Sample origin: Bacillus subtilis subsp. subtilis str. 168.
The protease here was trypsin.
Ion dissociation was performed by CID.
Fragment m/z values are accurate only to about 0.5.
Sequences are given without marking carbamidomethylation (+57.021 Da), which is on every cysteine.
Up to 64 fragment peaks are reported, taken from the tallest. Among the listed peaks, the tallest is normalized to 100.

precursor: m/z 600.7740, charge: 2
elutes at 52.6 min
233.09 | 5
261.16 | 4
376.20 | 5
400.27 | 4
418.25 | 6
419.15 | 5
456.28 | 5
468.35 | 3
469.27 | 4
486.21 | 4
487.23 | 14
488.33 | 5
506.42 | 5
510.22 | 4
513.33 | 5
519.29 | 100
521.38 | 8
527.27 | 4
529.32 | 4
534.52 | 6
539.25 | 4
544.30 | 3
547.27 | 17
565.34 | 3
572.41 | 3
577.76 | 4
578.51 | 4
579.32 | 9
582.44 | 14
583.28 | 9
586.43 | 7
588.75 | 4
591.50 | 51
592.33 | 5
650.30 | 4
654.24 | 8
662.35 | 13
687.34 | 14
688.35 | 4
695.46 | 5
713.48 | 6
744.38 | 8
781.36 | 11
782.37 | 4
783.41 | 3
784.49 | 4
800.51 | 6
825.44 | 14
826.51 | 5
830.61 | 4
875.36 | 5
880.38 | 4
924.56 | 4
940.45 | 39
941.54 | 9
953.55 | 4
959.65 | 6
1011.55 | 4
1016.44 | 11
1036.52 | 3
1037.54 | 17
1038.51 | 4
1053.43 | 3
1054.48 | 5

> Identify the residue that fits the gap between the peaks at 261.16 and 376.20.
The spacing of 115.04 matches aspartate (D), whose residue mass is 115.03.

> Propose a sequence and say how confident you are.
YPDYDEGITK - 0.99

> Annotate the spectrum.
519.29 → y9^2
591.50 → p-18^2
940.45 → y8
547.27 → y5
1037.54 → y9
825.44 → y7
662.35 → y6
941.54 → y8 M+1
654.24 → b5
418.25 → y4
826.51 → y7 M+1
233.09 → a2
376.20 → b3
1054.48 → b9
261.16 → b2
400.27 → y4-18
529.32 → y5-18
539.25 → b4
953.55 → b8
1038.51 → y9 M+1
1036.52 → b9-18

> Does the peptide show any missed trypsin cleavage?
There are none.